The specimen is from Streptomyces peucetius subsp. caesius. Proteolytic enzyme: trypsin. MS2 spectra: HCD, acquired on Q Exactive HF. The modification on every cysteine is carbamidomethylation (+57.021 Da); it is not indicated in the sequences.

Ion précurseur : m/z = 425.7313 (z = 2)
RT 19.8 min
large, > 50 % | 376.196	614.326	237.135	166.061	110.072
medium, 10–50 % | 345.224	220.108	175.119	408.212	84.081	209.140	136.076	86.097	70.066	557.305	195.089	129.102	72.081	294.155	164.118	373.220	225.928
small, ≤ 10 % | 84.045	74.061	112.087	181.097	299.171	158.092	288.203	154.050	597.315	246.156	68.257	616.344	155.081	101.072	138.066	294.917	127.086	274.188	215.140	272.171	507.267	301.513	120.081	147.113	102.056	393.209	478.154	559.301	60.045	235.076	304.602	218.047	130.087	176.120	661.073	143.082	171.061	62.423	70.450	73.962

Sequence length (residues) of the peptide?
8 residues long.

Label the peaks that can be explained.
175.119 (y1) | 288.203 (y2) | 345.224 (y3) | 557.305 (y5) | 614.326 (y6) | 376.196 (y7++) | 237.135 (b2) | 294.155 (b3) | 158.092 (y1-NH3) | 209.140 (a2) | 127.086 (internal GP-CO) | 155.081 (internal GP) | 195.089 (internal HG) | 70.066 (imm P) | 72.081 (imm V) | 86.097 (imm L/I) | 110.072 (imm H) | 112.087 (imm R-NH3)

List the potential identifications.
VHGPDGLR [99%]

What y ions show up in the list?
y1, y2, y3, y5, y6 and y7.

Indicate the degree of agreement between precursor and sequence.
m/z (calc) = 425.7301; error = +2.8 ppm.

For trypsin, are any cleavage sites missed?
It has none.

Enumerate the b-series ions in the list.
b2 and b3.